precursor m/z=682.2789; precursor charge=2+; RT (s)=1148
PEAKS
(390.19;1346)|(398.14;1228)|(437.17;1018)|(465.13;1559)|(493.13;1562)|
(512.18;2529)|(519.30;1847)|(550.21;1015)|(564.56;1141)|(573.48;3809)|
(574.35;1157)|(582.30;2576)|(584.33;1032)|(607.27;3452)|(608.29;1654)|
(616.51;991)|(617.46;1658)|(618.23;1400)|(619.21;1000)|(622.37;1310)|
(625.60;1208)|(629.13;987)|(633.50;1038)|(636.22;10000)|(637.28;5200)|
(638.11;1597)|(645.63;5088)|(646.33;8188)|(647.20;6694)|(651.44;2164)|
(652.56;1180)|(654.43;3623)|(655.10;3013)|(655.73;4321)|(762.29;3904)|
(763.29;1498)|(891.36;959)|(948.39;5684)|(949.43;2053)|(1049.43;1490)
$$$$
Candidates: {"LSNTGEY(ph)ESQR": 0.99}
Modified residues: phosphorylation on Y7
Error: -1.5 ppm
Protein match: Isoform 2 of Probable thioesterase PNKD (PNKD, Q8N490-2)
Position in protein: 113-123
Observed mass: 1362.543 Da
Stretches of unproven order: L1-S2, S9-R11
Peaks accounted for: 390.19 y3, 398.14 b4-H2O, 519.30 y4, 582.30 y9++, 584.33 b6-H2O, 762.29 y5, 763.29 y5 isotope, 891.36 y6, 948.39 y7, 949.43 y7 isotope, 1049.43 y8

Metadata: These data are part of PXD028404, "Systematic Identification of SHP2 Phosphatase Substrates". organism=Homo sapiens. The sample: strain: HEK293 SHP2 knockout; material: cells; genotype: SHP2 C459S/D425A substrate-trapping mutant; treatment: EGF; extract: global, PT66 phosphotyrosine antibody and PolyMAC enrichment. Digestion protease: trypsin. Run on LTQ Orbitrap Velos, fragmented with CID. MS2 resolution: low (0.5 m/z tolerance).